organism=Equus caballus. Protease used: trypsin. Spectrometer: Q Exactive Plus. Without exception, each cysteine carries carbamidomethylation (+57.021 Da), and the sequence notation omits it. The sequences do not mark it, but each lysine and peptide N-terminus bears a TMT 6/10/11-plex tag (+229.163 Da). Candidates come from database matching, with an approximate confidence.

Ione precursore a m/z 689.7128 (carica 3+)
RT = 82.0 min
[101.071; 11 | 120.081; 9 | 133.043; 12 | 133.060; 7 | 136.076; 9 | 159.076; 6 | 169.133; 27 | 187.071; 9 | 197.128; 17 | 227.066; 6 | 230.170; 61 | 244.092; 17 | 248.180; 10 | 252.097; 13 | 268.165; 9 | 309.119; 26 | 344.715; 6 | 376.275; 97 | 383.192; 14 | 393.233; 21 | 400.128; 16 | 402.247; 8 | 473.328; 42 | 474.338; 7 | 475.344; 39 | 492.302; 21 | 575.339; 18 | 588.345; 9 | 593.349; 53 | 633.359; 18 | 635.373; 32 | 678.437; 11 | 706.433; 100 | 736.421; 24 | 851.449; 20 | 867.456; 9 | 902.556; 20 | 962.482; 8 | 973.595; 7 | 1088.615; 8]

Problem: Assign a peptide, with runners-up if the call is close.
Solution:
1. YVTLPVADQDTCVK	0.99

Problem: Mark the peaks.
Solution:
mz,ion
101.071,Q immonium
133.043,C(cam) immonium
136.076,Y immonium
159.076,internal AD-CO
169.133,internal PV-CO
187.071,internal AD
197.128,internal PV
230.170,tag ion
244.092,internal DQ
268.165,internal PVA
376.275,y1
383.192,internal PVAD
393.233,b1
475.344,y2
492.302,b2
575.339,b3-H2O
593.349,b3
635.373,y3
678.437,a4
706.433,b4
736.421,y4
851.449,y5
902.556,b6
962.482,y6-NH3
973.595,b7
1088.615,b8

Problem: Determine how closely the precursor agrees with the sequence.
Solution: The theoretical m/z is 689.7114, which gives an error of +2.0 ppm.

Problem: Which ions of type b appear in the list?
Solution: b1, b2, b3, b4, b6, b7 and b8.

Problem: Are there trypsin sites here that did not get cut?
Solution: Zero missed sites.

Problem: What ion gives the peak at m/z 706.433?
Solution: That peak, m/z 706.433, is b4: the first 4 residues (YVTL), charge 1+.